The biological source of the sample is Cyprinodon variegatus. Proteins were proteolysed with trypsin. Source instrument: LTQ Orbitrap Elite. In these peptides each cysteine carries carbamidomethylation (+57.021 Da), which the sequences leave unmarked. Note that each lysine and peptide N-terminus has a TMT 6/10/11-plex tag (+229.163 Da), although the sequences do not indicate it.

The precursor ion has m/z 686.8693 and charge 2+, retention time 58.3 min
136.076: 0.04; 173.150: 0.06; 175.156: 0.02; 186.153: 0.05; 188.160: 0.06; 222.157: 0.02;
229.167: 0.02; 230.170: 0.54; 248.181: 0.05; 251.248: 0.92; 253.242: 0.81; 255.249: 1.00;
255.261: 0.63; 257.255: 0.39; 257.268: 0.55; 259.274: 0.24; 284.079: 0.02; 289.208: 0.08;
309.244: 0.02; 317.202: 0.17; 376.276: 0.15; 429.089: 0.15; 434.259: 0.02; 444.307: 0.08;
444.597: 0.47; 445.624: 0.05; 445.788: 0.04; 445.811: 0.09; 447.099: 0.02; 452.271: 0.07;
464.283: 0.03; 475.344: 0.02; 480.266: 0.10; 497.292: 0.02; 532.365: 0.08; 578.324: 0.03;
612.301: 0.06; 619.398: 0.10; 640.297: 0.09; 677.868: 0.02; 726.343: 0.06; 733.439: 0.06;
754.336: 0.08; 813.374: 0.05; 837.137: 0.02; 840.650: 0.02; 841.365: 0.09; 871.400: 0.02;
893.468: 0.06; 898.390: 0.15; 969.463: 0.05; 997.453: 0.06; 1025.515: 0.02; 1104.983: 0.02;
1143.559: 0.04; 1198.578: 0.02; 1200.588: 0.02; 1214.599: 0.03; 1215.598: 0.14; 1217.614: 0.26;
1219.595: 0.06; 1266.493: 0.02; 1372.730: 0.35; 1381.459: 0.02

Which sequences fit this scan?
SYCNSGVK, very strong

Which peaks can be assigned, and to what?
376.276 [y1], 475.344 [y2], 532.365 [y3], 619.398 [y4], 733.439 [y5], 893.468 [y6], 317.202 [b1], 480.266 [b2], 640.297 [b3], 754.336 [b4], 841.365 [b5], 898.390 [b6], 997.453 [b7], 289.208 [a1], 452.271 [a2], 612.301 [a3], 726.343 [a4], 813.374 [a5], 969.463 [a7], 677.868 [prec-H2O++], 1372.730 [prec], 136.076 [imm(Y)], 230.170 [cleaved tag]

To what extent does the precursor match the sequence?
Referenced to the computed m/z of 686.8684, the error is +1.3 ppm.